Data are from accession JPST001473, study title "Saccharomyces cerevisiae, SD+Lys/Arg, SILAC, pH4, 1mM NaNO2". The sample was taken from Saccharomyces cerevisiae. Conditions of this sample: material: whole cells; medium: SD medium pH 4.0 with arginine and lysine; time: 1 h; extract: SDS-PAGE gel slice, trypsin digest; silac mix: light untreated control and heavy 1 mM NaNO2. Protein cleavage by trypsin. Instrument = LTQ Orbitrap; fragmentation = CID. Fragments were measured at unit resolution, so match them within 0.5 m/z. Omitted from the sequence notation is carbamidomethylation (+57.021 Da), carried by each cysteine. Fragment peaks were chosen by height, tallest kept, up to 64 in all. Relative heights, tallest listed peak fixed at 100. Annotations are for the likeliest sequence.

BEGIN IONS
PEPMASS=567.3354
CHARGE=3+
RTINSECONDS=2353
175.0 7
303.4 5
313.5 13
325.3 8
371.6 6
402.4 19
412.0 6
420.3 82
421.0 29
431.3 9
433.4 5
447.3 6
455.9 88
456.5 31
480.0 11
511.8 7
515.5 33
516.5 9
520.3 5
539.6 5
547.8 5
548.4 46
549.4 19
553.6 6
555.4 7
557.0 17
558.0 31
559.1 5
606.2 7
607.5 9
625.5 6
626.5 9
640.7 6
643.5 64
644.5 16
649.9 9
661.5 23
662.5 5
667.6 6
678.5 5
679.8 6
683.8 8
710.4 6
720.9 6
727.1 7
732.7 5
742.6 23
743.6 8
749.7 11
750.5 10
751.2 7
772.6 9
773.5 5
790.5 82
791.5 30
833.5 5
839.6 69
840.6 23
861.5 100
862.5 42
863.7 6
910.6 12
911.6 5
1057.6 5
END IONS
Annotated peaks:
- b(7), 861.5
- y(8)^2, 455.9
- y(7)^2, 420.3
- b(6), 790.5
- y(7), 839.6
- y(5), 643.5
- b(4), 548.4
- b(7) isotope, 862.5
- y(4), 515.5
- b(6) isotope, 791.5
- y(6), 742.6
- y(7) isotope, 840.6
- b(5), 661.5
- b(4) isotope, 549.4
- y(3), 402.4
- y(5) isotope, 644.5
- y(8), 910.6
- b(8)^2, 480.0
- y(4) isotope, 516.5
- y(13)^2, 772.6
- b(7)^2, 431.3
- b(11)^2, 649.9
- y(5)-NH3, 626.5
- y(6) isotope, 743.6
- b(5) isotope, 662.5
- y(8) isotope, 911.6
- b(9), 1057.6
- y(2), 303.4
- b(3), 433.4
Ranking: {"RYIDLEAPVQIVKR": "99%"}
Elemental formula: C77H130N22O21
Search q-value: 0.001
Protein match: Small ribosomal subunit protein uS10 (RPS20, P38701)
Location: 89-102
Protein's organism: Saccharomyces cerevisiae
Precursor neutral mass: 1698.984 Da
Residues whose order the peaks leave open: Y2-I3, K13-R14